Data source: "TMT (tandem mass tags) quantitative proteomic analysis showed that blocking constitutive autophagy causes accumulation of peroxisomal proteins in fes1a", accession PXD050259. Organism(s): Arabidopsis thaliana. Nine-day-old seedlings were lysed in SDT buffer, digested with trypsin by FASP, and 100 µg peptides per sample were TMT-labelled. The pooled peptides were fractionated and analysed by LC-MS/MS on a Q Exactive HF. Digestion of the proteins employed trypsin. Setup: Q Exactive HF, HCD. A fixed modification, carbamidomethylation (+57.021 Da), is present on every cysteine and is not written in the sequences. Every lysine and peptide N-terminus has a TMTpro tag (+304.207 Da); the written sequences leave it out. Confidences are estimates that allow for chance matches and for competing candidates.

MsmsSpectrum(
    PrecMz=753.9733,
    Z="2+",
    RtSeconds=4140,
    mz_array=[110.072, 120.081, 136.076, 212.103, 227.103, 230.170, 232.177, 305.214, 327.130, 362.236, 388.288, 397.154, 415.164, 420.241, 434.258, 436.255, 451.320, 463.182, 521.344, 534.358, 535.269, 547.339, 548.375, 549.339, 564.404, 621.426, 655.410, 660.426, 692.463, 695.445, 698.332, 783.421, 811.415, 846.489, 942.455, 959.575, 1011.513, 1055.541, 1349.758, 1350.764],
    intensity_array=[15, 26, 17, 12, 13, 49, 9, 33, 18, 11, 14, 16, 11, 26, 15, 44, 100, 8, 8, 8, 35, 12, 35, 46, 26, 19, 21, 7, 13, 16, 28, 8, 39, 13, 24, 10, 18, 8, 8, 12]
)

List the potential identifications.
ELIEGLPK
Match confidence: 99%

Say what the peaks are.
y1 451.320
y2 548.375
b1 434.258
b2 547.339
b3 660.426
b5 846.489
b6 959.575
tag ion 305.214
Looks chimeric with: DDYLMIK (2+, m/z 753.43): b2 535.269, y2 564.404, y3 695.445, b3 698.332, b4 811.415, b5 942.455, b6 1055.541